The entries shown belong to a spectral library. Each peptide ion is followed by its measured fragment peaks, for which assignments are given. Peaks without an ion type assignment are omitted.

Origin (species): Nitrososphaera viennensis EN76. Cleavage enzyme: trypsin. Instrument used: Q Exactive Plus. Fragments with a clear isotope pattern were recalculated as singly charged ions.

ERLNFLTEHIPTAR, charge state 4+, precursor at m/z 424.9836
444.257 <100> = y4+
120.081 <55> = imm(F)
513.277 <35> = b4+
660.348 <30> = b5+
694.400 <29> = y6+
368.157 <28> = int TEH
557.339 <19> = y5+
632.352 <18> = a5+
462.745 <12> = y8++
223.155 <11> = int HI-CO
251.150 <9> = int HI
495.268 <9> = b4-H2O+
175.119 <8> = y1+
267.109 <6> = int EH
481.242 <5> = int LTEH
642.333 <5> = b5-H2O+
203.103 <4> = int TE-CO
249.099 <4> = int EH-H2O
286.151 <4> = b2+
347.204 <3> = y3+
269.124 <3> = b2-NH3+
222.631 <2> = y4++
268.141 <2> = b2-H2O+
330.678 <2> = b5++
231.097 <2> = int TE
371.239 <2> = a3+
350.145 <1> = int TEH-H2O
519.286 <1> = y9++
985.510 <1> = b8-H2O+
229.132 <1> = y2-NH3+
Certainty: firm

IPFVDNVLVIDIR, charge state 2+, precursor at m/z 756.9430
288.202 <100> = y2+
1155.656 <30> = y10+
120.080 <23> = imm(F)
700.411 <17> = y12++
245.128 <16> = int PF
1302.723 <16> = y11+
728.469 <15> = y6+
1056.601 <15> = y9+
211.144 <13> = b2+
Certainty: firm

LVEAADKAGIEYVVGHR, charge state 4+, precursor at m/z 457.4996
468.267 <100> = y4+
185.165 <94> = a2+
136.076 <82> = imm(Y)
369.199 <62> = y3+
567.337 <31> = y5+
213.160 <30> = b2+
175.119 <29> = y1+
730.398 <23> = y6+
201.123 <16> = int VE-CO
143.118 <11> = int GI-CO
1029.548 <9> = y9+
234.636 <7> = y4++
243.136 <4> = int IE
229.116 <4> = int VE
859.449 <3> = y7+
171.114 <3> = int GI
Certainty: firm